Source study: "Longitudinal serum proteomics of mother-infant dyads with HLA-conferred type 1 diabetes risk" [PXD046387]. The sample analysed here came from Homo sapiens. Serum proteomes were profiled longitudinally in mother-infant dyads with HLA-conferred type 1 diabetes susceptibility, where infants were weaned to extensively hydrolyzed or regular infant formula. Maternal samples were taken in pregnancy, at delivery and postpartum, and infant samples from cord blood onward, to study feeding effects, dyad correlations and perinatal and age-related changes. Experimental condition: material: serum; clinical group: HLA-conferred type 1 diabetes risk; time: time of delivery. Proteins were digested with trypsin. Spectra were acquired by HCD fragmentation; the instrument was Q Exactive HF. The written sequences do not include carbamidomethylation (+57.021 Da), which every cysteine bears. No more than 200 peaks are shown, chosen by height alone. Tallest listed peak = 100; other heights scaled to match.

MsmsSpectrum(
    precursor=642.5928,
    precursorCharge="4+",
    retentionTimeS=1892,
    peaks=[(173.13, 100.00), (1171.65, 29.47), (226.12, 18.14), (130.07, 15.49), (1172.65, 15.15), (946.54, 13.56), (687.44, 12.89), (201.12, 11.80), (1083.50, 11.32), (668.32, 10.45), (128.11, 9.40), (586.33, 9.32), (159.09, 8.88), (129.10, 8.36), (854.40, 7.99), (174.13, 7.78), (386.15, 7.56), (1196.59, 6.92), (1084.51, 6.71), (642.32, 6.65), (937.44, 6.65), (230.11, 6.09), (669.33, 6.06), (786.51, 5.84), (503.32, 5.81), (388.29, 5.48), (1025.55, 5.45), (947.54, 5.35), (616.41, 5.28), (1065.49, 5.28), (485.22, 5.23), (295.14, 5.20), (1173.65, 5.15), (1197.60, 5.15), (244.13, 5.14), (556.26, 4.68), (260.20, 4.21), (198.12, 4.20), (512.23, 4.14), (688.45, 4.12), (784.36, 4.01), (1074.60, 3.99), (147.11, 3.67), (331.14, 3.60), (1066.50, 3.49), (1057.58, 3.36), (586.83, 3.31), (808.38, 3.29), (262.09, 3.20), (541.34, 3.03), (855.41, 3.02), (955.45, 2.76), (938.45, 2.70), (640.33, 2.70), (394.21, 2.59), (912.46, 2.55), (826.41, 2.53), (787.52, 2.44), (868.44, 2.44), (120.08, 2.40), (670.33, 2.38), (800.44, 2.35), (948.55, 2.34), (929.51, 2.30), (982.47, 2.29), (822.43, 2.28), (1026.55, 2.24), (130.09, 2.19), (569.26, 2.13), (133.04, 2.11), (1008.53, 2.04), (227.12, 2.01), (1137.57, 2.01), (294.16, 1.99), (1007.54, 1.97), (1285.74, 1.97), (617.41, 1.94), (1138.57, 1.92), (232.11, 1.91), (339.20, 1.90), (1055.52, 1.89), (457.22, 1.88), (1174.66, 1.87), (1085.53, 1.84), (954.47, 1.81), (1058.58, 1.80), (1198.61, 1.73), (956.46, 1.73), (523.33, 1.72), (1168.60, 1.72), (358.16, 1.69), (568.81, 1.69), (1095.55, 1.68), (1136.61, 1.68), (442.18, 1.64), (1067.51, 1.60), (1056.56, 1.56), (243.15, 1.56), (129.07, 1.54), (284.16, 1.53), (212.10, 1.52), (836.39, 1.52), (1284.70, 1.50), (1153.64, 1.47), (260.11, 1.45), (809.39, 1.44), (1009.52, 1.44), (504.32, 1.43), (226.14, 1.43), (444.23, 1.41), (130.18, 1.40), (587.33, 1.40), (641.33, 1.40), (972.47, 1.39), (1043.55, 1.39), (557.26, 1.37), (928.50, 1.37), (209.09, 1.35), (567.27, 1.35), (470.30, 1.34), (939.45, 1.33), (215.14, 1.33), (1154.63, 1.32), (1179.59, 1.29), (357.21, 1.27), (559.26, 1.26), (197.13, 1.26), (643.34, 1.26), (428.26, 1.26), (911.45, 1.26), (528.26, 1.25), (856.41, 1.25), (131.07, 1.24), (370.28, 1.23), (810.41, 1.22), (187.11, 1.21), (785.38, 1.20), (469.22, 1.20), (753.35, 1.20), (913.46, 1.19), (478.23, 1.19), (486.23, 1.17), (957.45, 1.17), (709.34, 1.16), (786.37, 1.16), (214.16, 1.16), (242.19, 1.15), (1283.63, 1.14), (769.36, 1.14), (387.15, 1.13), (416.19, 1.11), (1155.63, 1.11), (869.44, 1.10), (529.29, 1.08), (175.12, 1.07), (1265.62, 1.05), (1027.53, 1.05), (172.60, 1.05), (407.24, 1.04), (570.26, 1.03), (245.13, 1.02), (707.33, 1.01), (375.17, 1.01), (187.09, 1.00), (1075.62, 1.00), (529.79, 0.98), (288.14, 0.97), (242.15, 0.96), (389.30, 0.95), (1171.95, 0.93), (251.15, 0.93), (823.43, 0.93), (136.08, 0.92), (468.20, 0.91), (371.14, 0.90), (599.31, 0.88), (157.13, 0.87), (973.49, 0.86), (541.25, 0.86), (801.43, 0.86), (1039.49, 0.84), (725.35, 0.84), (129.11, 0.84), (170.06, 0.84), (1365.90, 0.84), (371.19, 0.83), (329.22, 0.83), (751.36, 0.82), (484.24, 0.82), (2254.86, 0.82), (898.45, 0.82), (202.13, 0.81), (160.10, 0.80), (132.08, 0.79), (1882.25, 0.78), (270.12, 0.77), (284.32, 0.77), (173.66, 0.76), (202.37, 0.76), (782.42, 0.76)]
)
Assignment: SITCIHGVWTQLPQCVAIDKLK
Confidence in the match: confident
Precursor mass error: +0.8 ppm
Backbone bonds with an ion: 14 of 21
Protein match: Complement factor H (CFH, P08603)
Taxon: Homo sapiens
Neutral mass: 2566.342 Da
Order not fixed by the main ion series: S1-I2, T3-G7, W9-Q11
Explained peaks:
173.13,a2
1171.65,y10
226.12,internal PQ
1172.65,y10 isotope
946.54,y8
687.44,y6
201.12,b2
586.33,y10^2
159.09,Imm-W
129.10,y1-18
174.13,a2 isotope
386.15,internal PQC
230.11,internal TQ
786.51,y7
503.32,y4
388.29,y3
947.54,y8 isotope
616.41,y5
485.22,internal PQCV
1173.65,y10 2nd isotope
244.13,internal DK
556.26,internal PQCVA
260.20,y2
198.12,internal PQ-28
512.23,internal TCIH
688.45,y6 isotope
1074.60,y9
147.11,y1
331.14,internal CVA
1057.58,y9-17
586.83,y10^2 isotope
262.09,internal TC
787.52,y7 isotope
868.44,b8
948.55,y8 2nd isotope
929.51,y8-17
130.09,y1-17
133.04,Imm-C(cam)
227.12,internal PQ isotope
294.16,internal HGV
617.41,y5 isotope
232.11,internal CV-28
339.20,internal QLP
1174.66,y10 3rd isotope
1058.58,y9-17 isotope
284.16,b3-18
212.10,internal TQ-18
1153.64,y10-18
260.11,internal CV
504.32,y4 isotope
444.23,internal CVAI
587.33,y10^2 2nd isotope
557.26,internal PQCVA isotope
470.30,internal IDKL
215.14,internal IT
1154.63,y10-17
357.21,internal IDK
197.13,internal IT-18
370.28,y3-18
214.16,internal QL-28
242.19,y2-18
1283.63,b11
769.36,b7
387.15,internal PQC isotope
1155.63,y10-17 isotope
869.44,b8 isotope
529.29,y9-17^2
1265.62,b11-18
407.24,internal IHGV
245.13,internal DK isotope
375.17,internal ITC
529.79,y9-17^2 isotope
288.14,internal WT
242.15,internal QL
389.30,y3 isotope
251.15,internal IH
468.20,internal CIHG
751.36,b7-18
202.13,b2 isotope
160.10,Imm-W isotope
270.12,internal WT-18